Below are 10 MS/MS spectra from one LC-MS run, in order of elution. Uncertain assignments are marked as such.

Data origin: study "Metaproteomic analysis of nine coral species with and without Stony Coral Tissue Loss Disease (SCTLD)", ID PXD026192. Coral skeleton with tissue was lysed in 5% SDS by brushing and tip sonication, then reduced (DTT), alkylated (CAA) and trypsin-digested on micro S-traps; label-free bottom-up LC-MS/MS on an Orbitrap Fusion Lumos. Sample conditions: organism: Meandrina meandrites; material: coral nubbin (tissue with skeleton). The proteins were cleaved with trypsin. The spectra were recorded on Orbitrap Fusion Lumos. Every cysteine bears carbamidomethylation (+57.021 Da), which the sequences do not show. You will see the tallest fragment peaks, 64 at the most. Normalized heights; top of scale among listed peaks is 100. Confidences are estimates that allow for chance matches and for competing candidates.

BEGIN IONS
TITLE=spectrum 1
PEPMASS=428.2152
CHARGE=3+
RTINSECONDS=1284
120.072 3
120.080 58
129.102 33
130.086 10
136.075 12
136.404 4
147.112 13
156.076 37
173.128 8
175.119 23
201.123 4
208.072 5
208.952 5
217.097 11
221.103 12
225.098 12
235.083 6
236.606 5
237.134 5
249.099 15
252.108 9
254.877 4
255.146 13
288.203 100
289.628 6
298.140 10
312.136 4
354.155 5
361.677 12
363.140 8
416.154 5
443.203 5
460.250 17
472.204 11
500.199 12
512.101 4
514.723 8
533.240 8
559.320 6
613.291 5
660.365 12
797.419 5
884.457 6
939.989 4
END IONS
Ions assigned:
175.119 y1
288.203 y2
460.250 y4
559.320 y5
660.365 y6
797.419 y7
884.457 y8
312.136 b5^2+
173.128 internal-TV-CO
201.123 internal-TV
225.098 internal-HS
252.108 internal-NH
120.080 Imm-F
What it could be:
- FNHSHTVGDIR 0.98
Formula: C55H83N19O17 | Matched intensity: 47%

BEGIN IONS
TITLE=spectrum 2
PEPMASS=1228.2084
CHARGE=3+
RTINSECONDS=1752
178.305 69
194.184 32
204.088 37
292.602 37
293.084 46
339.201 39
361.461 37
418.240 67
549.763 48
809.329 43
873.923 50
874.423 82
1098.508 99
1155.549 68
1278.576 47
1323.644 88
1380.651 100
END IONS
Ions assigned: no assignments
What it could be: unassigned

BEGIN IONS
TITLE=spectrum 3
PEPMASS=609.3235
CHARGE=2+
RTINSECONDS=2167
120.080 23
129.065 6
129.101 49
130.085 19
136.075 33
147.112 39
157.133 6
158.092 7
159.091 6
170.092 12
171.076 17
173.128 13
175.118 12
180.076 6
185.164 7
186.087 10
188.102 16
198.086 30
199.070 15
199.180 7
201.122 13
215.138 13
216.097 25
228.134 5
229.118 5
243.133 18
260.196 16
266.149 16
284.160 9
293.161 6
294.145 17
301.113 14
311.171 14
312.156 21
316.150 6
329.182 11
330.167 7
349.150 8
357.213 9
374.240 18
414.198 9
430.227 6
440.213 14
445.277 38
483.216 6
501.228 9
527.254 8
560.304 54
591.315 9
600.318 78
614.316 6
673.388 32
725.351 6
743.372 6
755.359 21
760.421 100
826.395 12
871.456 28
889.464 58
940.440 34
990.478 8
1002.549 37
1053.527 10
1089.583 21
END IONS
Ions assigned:
147.112 y1
260.196 y2
374.240 y3
560.304 y5
673.388 y6
760.421 y7
889.464 y8
1002.549 y9
1089.583 y10
216.097 b2
329.182 b3
129.101 y1-H2O
130.085 y1-NH3
357.213 y3-NH3
871.456 y8-H2O
198.086 b2-H2O
199.070 b2-NH3
311.171 b3-H2O
312.156 b3-NH3
440.213 b4-H2O
826.395 b8-H2O
940.440 b9-H2O
1053.527 b10-H2O
188.102 a2
600.318 precursor-H2O^2+
173.128 internal-SL-CO
201.122 internal-SL
215.138 internal-LE-CO
228.134 internal-NI
243.133 internal-LE
301.113 internal-EGN
330.167 internal-SLE
414.198 internal-IEGN
What it could be:
- QSLESIEGNIK 0.98
Formula: C51H88N14O20 | Matched intensity: 71%

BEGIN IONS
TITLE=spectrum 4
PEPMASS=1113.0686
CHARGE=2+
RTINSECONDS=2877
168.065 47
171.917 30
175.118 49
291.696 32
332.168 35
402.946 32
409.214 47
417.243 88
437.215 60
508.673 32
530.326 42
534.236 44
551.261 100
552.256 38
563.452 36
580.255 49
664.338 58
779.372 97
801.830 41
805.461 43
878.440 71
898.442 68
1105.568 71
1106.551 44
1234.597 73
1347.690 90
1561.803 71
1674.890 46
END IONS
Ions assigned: no assignments
What it could be: no reliable match

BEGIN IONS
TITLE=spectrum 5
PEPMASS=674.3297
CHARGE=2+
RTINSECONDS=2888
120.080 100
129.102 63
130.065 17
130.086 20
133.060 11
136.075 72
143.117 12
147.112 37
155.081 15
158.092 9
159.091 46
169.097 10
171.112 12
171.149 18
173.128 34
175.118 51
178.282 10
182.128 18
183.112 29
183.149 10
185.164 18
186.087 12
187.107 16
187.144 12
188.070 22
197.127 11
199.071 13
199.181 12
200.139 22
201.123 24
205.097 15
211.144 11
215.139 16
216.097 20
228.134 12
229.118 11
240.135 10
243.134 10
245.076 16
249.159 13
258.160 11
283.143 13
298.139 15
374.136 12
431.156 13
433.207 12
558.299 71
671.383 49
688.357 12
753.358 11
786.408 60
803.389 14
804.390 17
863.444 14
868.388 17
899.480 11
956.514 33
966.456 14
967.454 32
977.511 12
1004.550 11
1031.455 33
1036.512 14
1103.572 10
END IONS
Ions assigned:
175.118 y1
558.299 y5
671.383 y6
786.408 y7
956.514 y9
1103.572 y10
245.076 b2
158.092 y1-NH3
374.136 b3-H2O
431.156 b4-H2O
433.207 internal-DFGL
120.080 Imm-F
What it could be:
- EDFGLDLPSAQR 0.95
Formula: C58H90N16O21 | Matched intensity: 31%

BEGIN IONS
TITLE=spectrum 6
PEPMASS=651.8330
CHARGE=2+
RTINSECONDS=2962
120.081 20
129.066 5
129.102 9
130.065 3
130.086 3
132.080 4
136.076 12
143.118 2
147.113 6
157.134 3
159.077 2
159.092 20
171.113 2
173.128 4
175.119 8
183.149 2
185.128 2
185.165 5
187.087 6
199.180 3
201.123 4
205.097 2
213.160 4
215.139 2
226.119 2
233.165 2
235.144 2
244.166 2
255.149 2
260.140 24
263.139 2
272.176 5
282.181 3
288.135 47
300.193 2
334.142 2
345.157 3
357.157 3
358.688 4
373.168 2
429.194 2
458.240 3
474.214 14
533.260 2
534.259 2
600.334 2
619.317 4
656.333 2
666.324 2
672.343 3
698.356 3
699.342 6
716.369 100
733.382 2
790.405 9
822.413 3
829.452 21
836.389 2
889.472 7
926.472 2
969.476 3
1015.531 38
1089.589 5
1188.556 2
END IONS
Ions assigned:
175.119 y1
619.317 y6
716.369 y7
358.688 y7^2+
829.452 y8
1015.531 y9
288.135 b2
474.214 b3
698.356 y7-H2O
699.342 y7-NH3
260.140 a2
159.077 internal-GT
373.168 internal-WW
159.092 Imm-W
What it could be:
- TWWLPGTGTQR 0.90
Formula: C60H87N17O16 | Matched intensity: 61%

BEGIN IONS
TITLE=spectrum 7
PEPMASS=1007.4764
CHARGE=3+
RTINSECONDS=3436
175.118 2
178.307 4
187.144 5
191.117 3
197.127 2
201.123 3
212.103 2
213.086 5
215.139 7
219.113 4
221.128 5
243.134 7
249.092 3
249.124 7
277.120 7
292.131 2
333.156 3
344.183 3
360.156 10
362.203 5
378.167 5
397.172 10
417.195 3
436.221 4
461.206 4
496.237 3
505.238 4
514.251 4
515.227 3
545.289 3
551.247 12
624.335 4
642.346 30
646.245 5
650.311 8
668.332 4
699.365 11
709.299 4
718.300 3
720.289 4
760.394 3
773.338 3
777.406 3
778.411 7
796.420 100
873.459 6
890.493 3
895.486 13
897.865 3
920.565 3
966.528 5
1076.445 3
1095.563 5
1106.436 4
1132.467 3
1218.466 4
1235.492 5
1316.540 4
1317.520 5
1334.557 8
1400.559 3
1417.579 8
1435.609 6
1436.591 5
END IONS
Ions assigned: no assignments
What it could be: unassigned

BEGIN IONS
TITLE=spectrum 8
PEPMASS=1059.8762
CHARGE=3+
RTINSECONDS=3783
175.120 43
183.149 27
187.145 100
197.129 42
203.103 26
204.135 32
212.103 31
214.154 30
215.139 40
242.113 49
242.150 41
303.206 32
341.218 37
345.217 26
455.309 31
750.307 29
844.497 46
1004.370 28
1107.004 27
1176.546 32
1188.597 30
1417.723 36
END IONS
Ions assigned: no assignments
What it could be: not identified

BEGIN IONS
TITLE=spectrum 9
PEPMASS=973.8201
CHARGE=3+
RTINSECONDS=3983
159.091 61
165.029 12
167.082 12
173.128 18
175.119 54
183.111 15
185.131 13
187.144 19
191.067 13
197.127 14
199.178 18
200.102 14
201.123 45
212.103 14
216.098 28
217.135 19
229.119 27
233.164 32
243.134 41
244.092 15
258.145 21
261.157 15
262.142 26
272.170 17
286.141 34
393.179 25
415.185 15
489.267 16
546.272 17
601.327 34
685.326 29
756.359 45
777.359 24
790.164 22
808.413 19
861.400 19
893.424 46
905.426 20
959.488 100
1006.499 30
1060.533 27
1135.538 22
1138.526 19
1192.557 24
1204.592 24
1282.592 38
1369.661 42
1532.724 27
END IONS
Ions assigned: no assignments
What it could be: no peptide assigned

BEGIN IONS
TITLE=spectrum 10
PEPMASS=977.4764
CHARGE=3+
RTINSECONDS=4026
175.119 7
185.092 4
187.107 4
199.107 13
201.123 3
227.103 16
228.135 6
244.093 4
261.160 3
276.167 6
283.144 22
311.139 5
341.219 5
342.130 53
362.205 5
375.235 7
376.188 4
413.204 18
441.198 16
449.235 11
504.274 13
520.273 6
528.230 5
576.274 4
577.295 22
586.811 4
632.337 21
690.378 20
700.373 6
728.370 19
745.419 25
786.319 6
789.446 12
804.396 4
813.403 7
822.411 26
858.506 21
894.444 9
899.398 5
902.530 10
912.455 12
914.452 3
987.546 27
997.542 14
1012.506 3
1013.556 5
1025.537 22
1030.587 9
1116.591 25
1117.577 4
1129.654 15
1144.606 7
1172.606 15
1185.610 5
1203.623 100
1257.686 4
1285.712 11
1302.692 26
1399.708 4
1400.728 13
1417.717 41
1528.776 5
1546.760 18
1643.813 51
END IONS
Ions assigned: no assignments
What it could be: unknown